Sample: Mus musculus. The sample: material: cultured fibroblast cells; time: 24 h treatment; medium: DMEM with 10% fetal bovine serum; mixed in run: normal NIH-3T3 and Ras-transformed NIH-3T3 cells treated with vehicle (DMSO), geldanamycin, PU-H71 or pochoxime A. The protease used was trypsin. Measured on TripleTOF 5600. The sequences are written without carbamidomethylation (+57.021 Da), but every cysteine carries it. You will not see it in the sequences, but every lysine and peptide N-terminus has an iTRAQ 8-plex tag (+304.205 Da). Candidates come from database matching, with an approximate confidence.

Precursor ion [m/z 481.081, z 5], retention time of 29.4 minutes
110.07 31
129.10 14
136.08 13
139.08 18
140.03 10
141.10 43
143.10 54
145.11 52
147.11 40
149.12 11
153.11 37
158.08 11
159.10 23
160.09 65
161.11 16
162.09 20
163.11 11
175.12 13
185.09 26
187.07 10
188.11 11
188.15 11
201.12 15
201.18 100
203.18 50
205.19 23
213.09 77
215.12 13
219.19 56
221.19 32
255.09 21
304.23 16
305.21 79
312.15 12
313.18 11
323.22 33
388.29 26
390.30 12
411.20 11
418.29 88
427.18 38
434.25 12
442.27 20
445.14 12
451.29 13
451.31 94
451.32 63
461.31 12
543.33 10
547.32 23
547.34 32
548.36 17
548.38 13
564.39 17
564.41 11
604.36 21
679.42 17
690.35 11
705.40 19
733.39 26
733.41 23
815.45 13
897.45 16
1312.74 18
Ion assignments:
- y1 +K, 451.32
- y2 +I, 564.41
- y3 +D, 679.42
- b1 +I, 418.29
- b2 +E, 547.34
- b3 +G, 604.36
- b4 +E, 733.41
- b6 +M[Oxidation]K, 1312.74
- a1, 390.30
Putative peptide: IEGEM[Oxidation]KVPDVDIK (high)
PTMs: oxidation on M5
Formula: C85[13C]21H181N24[15N]3O32S
Bonds covered: 8 of 12
Neutral mass: 2400.369 Da